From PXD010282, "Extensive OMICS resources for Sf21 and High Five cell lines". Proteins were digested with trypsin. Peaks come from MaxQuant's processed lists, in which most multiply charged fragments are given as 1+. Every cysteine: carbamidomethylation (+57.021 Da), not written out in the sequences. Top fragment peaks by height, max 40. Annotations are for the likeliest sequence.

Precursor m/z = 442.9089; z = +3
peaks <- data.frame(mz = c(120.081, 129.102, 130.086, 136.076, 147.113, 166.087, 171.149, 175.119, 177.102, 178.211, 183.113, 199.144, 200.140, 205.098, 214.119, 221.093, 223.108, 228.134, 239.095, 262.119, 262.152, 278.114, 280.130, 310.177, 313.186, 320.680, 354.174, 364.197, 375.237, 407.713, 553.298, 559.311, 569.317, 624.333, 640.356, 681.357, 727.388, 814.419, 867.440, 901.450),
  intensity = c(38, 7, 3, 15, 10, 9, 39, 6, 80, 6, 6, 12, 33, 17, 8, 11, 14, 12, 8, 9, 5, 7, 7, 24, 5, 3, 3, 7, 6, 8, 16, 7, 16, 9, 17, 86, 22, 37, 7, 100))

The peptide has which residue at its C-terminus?
Arginine, R.

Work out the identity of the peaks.
| m/z | ion |
|---|---|
| 171.149 | a2 |
| 175.119 | y1 |
| 199.144 | b2 |
| 262.152 | y2 |
| 313.186 | b3 |
| 320.680 | y6²⁺ |
| 364.197 | y7²⁺ |
| 375.237 | y3 |
| 407.713 | y8²⁺ |
| 569.317 | y5 |
| 640.356 | y6 |
| 727.388 | y7 |
| 814.419 | y8 |
| 901.450 | y9 |

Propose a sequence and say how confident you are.
VVNLSSSAGHLSR, 0.99

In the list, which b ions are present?
b2 and b3.

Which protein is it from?
carbonyl reductase (NADPH) (LOC113497934, A0A7E5VZ36, Trichoplusia ni), residues 133 to 145.